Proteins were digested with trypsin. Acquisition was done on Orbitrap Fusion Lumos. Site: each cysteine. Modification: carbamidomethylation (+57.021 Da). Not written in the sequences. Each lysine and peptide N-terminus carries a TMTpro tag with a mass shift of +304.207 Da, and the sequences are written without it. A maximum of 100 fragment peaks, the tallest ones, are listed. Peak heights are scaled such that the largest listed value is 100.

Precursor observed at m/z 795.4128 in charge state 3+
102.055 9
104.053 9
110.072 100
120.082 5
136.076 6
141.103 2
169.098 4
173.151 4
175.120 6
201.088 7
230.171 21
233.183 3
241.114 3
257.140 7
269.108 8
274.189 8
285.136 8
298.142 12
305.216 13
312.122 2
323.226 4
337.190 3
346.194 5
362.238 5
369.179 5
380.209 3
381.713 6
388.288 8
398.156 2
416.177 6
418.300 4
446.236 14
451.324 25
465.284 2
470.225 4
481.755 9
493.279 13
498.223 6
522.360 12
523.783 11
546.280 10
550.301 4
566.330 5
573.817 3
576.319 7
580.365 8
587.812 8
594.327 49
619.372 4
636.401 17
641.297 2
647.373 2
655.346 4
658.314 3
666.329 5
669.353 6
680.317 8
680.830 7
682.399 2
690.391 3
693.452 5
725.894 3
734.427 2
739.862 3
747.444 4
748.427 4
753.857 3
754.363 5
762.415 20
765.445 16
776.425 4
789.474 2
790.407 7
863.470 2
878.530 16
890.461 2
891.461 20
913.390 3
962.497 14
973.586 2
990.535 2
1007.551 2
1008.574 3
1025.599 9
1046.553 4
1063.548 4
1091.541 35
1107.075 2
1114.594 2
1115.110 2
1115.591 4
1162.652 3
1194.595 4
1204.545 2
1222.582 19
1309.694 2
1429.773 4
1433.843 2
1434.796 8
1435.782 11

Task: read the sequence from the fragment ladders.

With a charge of 3+, the precursor at m/z 795.4128 amounts to 2383.217 Da as a neutral molecule.

y series (read from the C-terminus; start 19.018, water plus a proton):
y1 451.324: +432.306 = K(+304.21)
y2 522.360: +71.036 = A
y3 636.401: +114.041 = N
y4 765.445: +129.044 = E
y5 878.530: +113.085 = L/I
y6 1025.599: +147.069 = F
y7 1162.652: +137.053 = H
Final y -> MH+: 1221.57 = a gap, left open

b ions in order from the N-terminus, measured from a proton (1.007):
b1 362.238: +361.231 = G with the terminal +304.21
b2 493.279: +131.041 = M
b3 594.327: +101.048 = T
b5 762.415: +168.088 = maybe A + P; order not shown
b6 891.461: +129.046 = E
b7 962.497: +71.036 = A
b8 1091.541: +129.044 = E
b9 1222.582: +131.041 = M

Reading, N- to C-terminus: GMT{168.088}EAEMHFLENAK (unresolved stretches are given as masses). Any L could be I.

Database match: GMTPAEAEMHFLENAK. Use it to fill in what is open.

168.088 = PA (calculated 168.090)
The peptide's calculated mass is 2383.216 Da.

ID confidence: 99%
Explained peaks:
* 102.055 = imm E
* 104.053 = imm M
* 110.072 = imm H
* 120.082 = imm F
* 141.103 = PA-CO internal
* 169.098 = PA internal
* 201.088 = AE internal
* 241.114 = MH-CO internal
* 257.140 = HF-CO internal
* 269.108 = MH internal
* 285.136 = HF internal
* 298.142 = PAE internal
* 305.216 = whole tag
* 362.238 = b1
* 369.179 = PAEA internal
* 416.177 = MHF internal
* 451.324 = y1
* 465.284 = a2
* 493.279 = b2
* 498.223 = PAEAE internal
* 522.360 = y2
* 566.330 = a3
* 576.319 = b3-H2O
* 594.327 = b3
* 619.372 = y3-NH3
* 636.401 = y3
* 734.427 = a5
* 753.857 = b11++
* 754.363 = b11++ 13C
* 762.415 = b5
* 765.445 = y4
* 863.470 = a6
* 878.530 = y5
* 891.461 = b6
* 962.497 = b7
* 1008.574 = y6-NH3
* 1025.599 = y6
* 1063.548 = a8
* 1091.541 = b8
* 1162.652 = y7
* 1222.582 = b9